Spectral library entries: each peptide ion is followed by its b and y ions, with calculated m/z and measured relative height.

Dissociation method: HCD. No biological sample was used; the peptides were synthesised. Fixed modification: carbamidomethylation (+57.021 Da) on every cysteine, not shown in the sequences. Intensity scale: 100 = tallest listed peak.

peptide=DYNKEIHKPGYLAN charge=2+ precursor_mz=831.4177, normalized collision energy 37
133.061, 40.8 "y1"
204.098, 27.7 "y2"
279.098, 55.0 "b2"
317.182, 7.9 "y3"
393.140, 24.6 "b3"
514.762, 4.1 "b8++"
521.235, 17.1 "b4"
537.267, 2.4 "y5"
571.304, 2.1 "y10++"
634.320, 100.0 "y6"
650.278, 59.4 "b5"
673.330, 6.9 "b11++"
692.373, 2.7 "y12++"
729.872, 5.7 "b12++"
762.414, 43.8 "y7"
763.362, 20.9 "b6"
765.391, 6.0 "b13++"
899.473, 18.3 "y8"
900.421, 35.1 "b7"
1012.557, 9.6 "y9"
1028.516, 17.5 "b8"
1125.569, 2.8 "b9"
1141.600, 9.2 "y10"

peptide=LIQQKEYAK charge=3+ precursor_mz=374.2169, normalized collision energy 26
147.113, 20.7 "y1"
218.150, 10.1 "y2"
227.175, 10.3 "b2"
319.679, 1.9 "y5++"
355.234, 1.7 "b3"
381.213, 15.6 "y3"
383.708, 2.7 "y6++"
447.738, 25.9 "y7++"
487.769, 0.6 "b8++"
504.280, 100.0 "y8++"
510.256, 15.5 "y4"
638.351, 15.7 "y5"
740.430, 0.9 "b6"
766.409, 26.0 "y6"
894.468, 4.9 "y7"

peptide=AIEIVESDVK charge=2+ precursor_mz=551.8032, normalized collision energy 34
147.113, 25.7 "y1"
185.128, 100.0 "b2"
246.181, 33.6 "y2"
314.171, 53.9 "b3"
338.679, 4.7 "y6++"
361.208, 16.8 "y3"
427.255, 6.9 "b4"
448.240, 55.4 "y4"
577.283, 60.0 "y5"
676.351, 84.3 "y6"
789.435, 55.8 "y7"
918.478, 81.8 "y8"

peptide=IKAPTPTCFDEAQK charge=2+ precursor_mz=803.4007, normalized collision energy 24
147.113, 3.7 "y1"
242.186, 49.9 "b2"
275.171, 2.9 "y2"
313.223, 37.1 "b3"
346.208, 7.4 "y3"
475.251, 14.2 "y4"
511.324, 11.1 "b5"
548.242, 14.6 "y9++"
647.293, 43.1 "y11++"
682.811, 100.0 "y12++"
730.348, 3.0 "b13++"
746.859, 15.9 "y13++"
1095.478, 37.3 "y9"
1131.550, 10.1 "b10"
1196.525, 3.4 "y10"
1293.578, 83.6 "y11"
1364.615, 38.3 "y12"

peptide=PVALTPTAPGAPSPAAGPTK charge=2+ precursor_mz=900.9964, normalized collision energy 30
147.113, 1.4 "y1"
197.128, 35.0 "b2"
248.160, 0.7 "y2"
268.166, 95.8 "b3"
345.213, 5.4 "y3"
381.250, 41.2 "b4"
402.235, 10.0 "y4"
473.272, 7.7 "y5"
477.256, 2.1 "y11++"
482.297, 39.3 "b5"
525.783, 6.7 "y12++"
544.309, 0.9 "y6"
561.301, 3.3 "y13++"
579.350, 2.5 "b6"
641.362, 23.6 "y7"
660.351, 9.9 "y15++"
680.398, 2.0 "b7"
710.875, 4.6 "y16++"
728.394, 1.8 "y8"
751.435, 6.2 "b8"
825.446, 38.0 "y9"
896.484, 4.5 "y10"
953.505, 6.1 "y11"
976.546, 1.6 "b11"
1050.558, 83.7 "y12"
1121.595, 10.8 "y13"
1160.631, 0.5 "b13"
1222.643, 6.6 "y14"
1319.695, 100.0 "y15"
1328.721, 0.4 "b15"
1399.758, 0.5 "b16"
1420.743, 18.1 "y16"
1456.779, 0.5 "b17"
1533.827, 3.6 "y17"
1604.864, 1.9 "y18"

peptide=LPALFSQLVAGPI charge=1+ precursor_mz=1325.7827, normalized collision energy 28
211.144, 14.3 "b2"
282.181, 32.4 "b3"
395.265, 19.0 "b4"
542.334, 21.9 "b5"
629.366, 13.5 "b6"
757.424, 100.0 "b7"
870.508, 66.3 "b8"
969.577, 45.4 "b9"
1040.614, 29.9 "b10"
1097.635, 24.9 "b11"
1212.699, 16.2 "y12"

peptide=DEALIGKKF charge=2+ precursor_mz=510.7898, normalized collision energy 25
166.086, 28.8 "y1"
245.077, 84.4 "b2"
294.181, 20.6 "y2"
316.114, 100.0 "b3"
353.237, 3.4 "y6++"
388.755, 58.3 "y7++"
422.276, 4.5 "y3"
428.250, 5.6 "b8++"
429.198, 62.9 "b4"
453.276, 33.9 "y8++"
479.298, 65.5 "y4"
542.282, 14.6 "b5"
592.382, 78.3 "y5"
599.304, 4.1 "b6"
705.466, 50.3 "y6"
727.398, 6.0 "b7"
776.503, 64.9 "y7"
855.493, 24.1 "b8"

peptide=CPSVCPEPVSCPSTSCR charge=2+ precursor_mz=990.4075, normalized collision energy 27
258.091, 10.3 "b2"
345.123, 19.0 "b3"
422.182, 4.5 "y3"
444.191, 22.6 "b4"
575.753, 4.6 "y10++"
604.222, 36.5 "b5"
688.800, 11.8 "y12++"
707.314, 24.8 "y6"
768.816, 23.5 "y13++"
830.317, 19.2 "b7"
861.866, 4.6 "y15++"
867.345, 10.2 "y7"
910.392, 9.2 "y16++"
954.377, 16.9 "y8"
1026.438, 7.9 "b9"
1150.498, 55.9 "y10"
1273.501, 5.3 "b11"
1279.541, 5.2 "y11"
1376.593, 100.0 "y12"
1536.624, 64.7 "y13"
1635.692, 6.4 "y14"
1722.724, 5.9 "y15"

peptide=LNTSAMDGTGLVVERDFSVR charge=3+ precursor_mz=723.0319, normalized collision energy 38
175.119, 82.1 "y1"
228.134, 70.1 "b2"
274.187, 6.2 "y2"
312.161, 12.0 "y5++"
329.182, 12.6 "b3"
390.212, 5.2 "y6++"
504.267, 7.3 "y8++"
508.288, 48.2 "y4"
623.315, 5.5 "y5"
638.854, 5.9 "y11++"
689.378, 9.4 "y12++"
717.889, 100.0 "y13++"
775.402, 37.8 "y14++"
840.922, 33.6 "y15++"
876.441, 28.0 "y16++"
919.957, 30.1 "y17++"
970.481, 24.0 "y18++"

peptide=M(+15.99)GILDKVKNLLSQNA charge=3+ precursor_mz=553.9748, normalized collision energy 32
204.098, 38.8 "y2"
205.064, 33.1 "b2"
318.148, 100.0 "b3"
419.188, 3.5 "y4"
431.232, 8.9 "b4"
508.284, 8.3 "b9++"
546.259, 7.9 "b5"
564.826, 12.7 "b10++"
621.368, 28.7 "b11++"
664.884, 16.9 "b12++"
671.888, 4.6 "y12++"
674.354, 6.7 "b6"
728.913, 12.9 "b13++"
773.423, 11.5 "b7"
785.935, 7.8 "b14++"

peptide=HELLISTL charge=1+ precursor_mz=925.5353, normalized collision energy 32
267.109, 82.5 "b2"
380.193, 89.1 "b3"
493.277, 100.0 "b4"
606.361, 31.2 "b5"
693.393, 6.1 "b6"
794.441, 2.9 "b7"